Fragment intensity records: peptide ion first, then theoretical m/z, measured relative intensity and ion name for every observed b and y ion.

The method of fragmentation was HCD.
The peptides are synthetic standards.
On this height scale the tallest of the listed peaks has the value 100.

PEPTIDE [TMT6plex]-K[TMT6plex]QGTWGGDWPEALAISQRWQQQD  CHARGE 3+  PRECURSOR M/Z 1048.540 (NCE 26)
390.1619 <7> (y3), 437.2816 <2> (b4^2), 518.2205 <3> (y4), 530.3212 <5> (b5^2)
558.8319 <2> (b6^2), 587.3427 <2> (b7^2), 644.8561 <100> (b8^2), 704.2998 <2> (y5)
737.8958 <53> (b9^2), 786.4222 <4> (b10^2), 835.4183 <13> (y14^2), 850.9435 <24> (b11^2)
860.4009 <6> (y6), 886.4620 <32> (b12^2), 928.4579 <4> (y15^2), 943.0041 <43> (b13^2)
978.5226 <44> (b14^2), 988.4595 <5> (y7), 1035.0647 <33> (b15^2), 1075.4916 <27> (y8)
1078.5807 <6> (b16^2), 1142.6100 <2> (b17^2), 1188.5756 <17> (y9), 1220.6605 <5> (b18^2)
1259.6127 <20> (y10), 1288.7050 <9> (b8), 1313.7002 <6> (b19^2), 1372.6968 <7> (y11)
1377.7295 <11> (b20^2), 1441.7588 <5> (b21^2), 1443.7339 <4> (y12), 1474.7843 <8> (b9)
1669.8292 <7> (y14), 1855.9086 <2> (y15)

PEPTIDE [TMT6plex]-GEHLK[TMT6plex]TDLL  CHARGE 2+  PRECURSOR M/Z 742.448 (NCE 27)
287.1917 <2> (b1), 416.2343 <9> (b2), 512.3212 <12> (b5^2), 553.2932 <5> (b3)
562.8450 <5> (b6^2), 620.3585 <100> (b7^2), 666.3773 <5> (b4), 676.9006 <31> (b8^2)
818.5185 <5> (y5), 931.6025 <3> (y6), 1068.6615 <5> (y7), 1197.7041 <1> (y8)

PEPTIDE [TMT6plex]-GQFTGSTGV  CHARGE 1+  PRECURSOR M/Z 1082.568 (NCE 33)
276.1554 <3> (y3), 287.1917 <31> (b1), 363.1874 <1> (y4), 415.2502 <100> (b2)
521.2566 <3> (y6), 562.3187 <78> (b3), 663.3663 <59> (b4), 668.3250 <2> (y7)
720.3878 <41> (b5), 796.3835 <1> (y8), 807.4199 <49> (b6), 908.4675 <27> (b7)
965.4890 <18> (b8)

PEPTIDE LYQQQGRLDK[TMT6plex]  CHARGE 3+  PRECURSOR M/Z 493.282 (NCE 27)
277.1547 <7> (b2), 376.2757 <4> (y1), 405.2133 <3> (b3), 409.2583 <9> (y5^2)
473.2876 <13> (y6^2), 494.2722 <12> (b8^2), 537.3169 <33> (y7^2), 601.3462 <100> (y8^2)
682.8778 <33> (y9^2)

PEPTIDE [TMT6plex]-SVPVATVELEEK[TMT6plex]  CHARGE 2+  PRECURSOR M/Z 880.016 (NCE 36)
317.2022 <69> (b1), 376.2757 <29> (y1), 416.2707 <100> (b2), 505.3183 <25> (y2)
513.3234 <5> (b3), 612.3918 <18> (b4), 634.3609 <16> (y3), 672.3846 <3> (y10^2)
683.4290 <14> (b5), 747.4450 <21> (y4), 784.4766 <9> (b6), 876.4876 <20> (y5)
883.5450 <8> (b7), 975.5560 <13> (y6), 1012.5876 <11> (b8), 1076.6036 <17> (y7)
1125.6716 <6> (b9), 1147.6407 <21> (y8), 1246.7092 <5> (y9), 1254.7142 <6> (b10)
1343.7620 <72> (y10), 1383.7568 <5> (b11), 1442.8303 <5> (y11)

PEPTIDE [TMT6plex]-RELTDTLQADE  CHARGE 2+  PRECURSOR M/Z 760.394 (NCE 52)
148.0604 <22> (y1), 263.0874 <9> (y2), 386.2713 <23> (b1), 422.7399 <100> (b5^2)
473.2638 <7> (b6^2), 515.3139 <13> (b2), 628.3979 <5> (b3), 729.4457 <12> (b4)
844.4726 <91> (b5), 945.5203 <5> (b6)

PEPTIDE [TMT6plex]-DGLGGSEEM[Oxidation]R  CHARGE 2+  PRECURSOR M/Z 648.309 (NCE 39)
175.1190 <100> (y1), 322.1544 <6> (y2), 345.1971 <88> (b1), 402.2186 <49> (b2)
451.1969 <3> (y3), 515.3027 <44> (b3), 572.3242 <30> (b4), 629.3456 <47> (b5)
716.3776 <52> (b6), 845.4202 <69> (b7), 974.4628 <45> (b8)

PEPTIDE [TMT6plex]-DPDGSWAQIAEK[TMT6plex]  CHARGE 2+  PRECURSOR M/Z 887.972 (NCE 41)
345.1971 <100> (b1), 376.2757 <48> (y1), 442.2499 <3> (b2), 505.3183 <17> (y2)
557.2769 <46> (b3), 576.3555 <31> (y3), 689.4395 <13> (y4), 701.3303 <16> (b5)
817.4981 <6> (y5), 887.4097 <7> (b6), 888.5352 <7> (y6), 958.4468 <9> (b7)
1074.6145 <2> (y7), 1086.5054 <10> (b8), 1199.5895 <2> (b9), 1218.6680 <4> (y9)
1430.7477 <2> (y11)